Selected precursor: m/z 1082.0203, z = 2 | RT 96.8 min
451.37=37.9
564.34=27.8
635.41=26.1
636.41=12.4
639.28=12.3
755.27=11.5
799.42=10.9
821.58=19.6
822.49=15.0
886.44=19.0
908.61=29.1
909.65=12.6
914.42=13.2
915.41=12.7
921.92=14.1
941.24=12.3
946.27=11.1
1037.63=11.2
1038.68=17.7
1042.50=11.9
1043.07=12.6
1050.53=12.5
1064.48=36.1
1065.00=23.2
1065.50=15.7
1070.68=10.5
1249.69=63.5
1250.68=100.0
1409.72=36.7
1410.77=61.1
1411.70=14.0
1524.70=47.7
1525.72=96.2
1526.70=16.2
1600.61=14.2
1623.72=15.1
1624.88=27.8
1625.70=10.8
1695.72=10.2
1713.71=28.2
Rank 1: TGYAFVDC[+57.0215]PDESWALK[+304.2071] (prob. 0.99)
Modifications: carbamidomethylation on C8 and a TMTpro tag on K16 | Precursor error: -2.5 ppm | Matched intensity: 37% | Backbone bonds with an ion: 10 of 15 | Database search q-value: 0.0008 | Species: Homo sapiens | Observed mass: 2162.026 Da | Order not shown by the fragments: T1-F5, P9-D10
Peak annotations:
451.37=37.9 [y(1)]
564.34=27.8 [y(2)]
635.41=26.1 [y(3)]
636.41=12.4 [y(3) M+1]
639.28=12.3 [b(6)]
755.27=11.5 [unknown]
799.42=10.9 [unknown]
821.58=19.6 [y(4)]
822.49=15.0 [unknown]
886.44=19.0 [unknown]
908.61=29.1 [y(5)]
909.65=12.6 [y(5) M+1]
914.42=13.2 [b(8)]
915.41=12.7 [unknown]
921.92=14.1 [unknown]
941.24=12.3 [unknown]
946.27=11.1 [unknown]
1037.63=11.2 [y(6)]
1038.68=17.7 [unknown]
1042.50=11.9 [unknown]
1043.07=12.6 [unknown]
1050.53=12.5 [unknown]
1064.48=36.1 [unknown]
1065.00=23.2 [unknown]
1065.50=15.7 [unknown]
1070.68=10.5 [unknown]
1249.69=63.5 [y(8)]
1250.68=100.0 [unknown]
1409.72=36.7 [y(9)]
1410.77=61.1 [unknown]
1411.70=14.0 [unknown]
1524.70=47.7 [y(10)]
1525.72=96.2 [unknown]
1526.70=16.2 [unknown]
1600.61=14.2 [unknown]
1623.72=15.1 [y(11)]
1624.88=27.8 [unknown]
1625.70=10.8 [unknown]
1695.72=10.2 [unknown]
1713.71=28.2 [unknown]

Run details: The specimen is from Homo sapiens. Sample conditions: strain: Ramos; material: cells; extract: streptavidin enrichment of probe-labelled proteins (protein-directed ABPP); method: TMT multiplex, MS3, Orbitrap; multiplexed conditions: DMSO or competitors FWG-1A, FWG-1B, FWG-2A, FWG-2B (50 µM, 3 h) followed by alkyne probes FWG-3A, FWG-3B, FWG-4A, FWG-4B (10 µM, 1 h); fraction: 06. Proteolytic enzyme: trypsin. Fragmentation was carried out by CID. Fragment masses are of low resolution, good to about 0.5 m/z.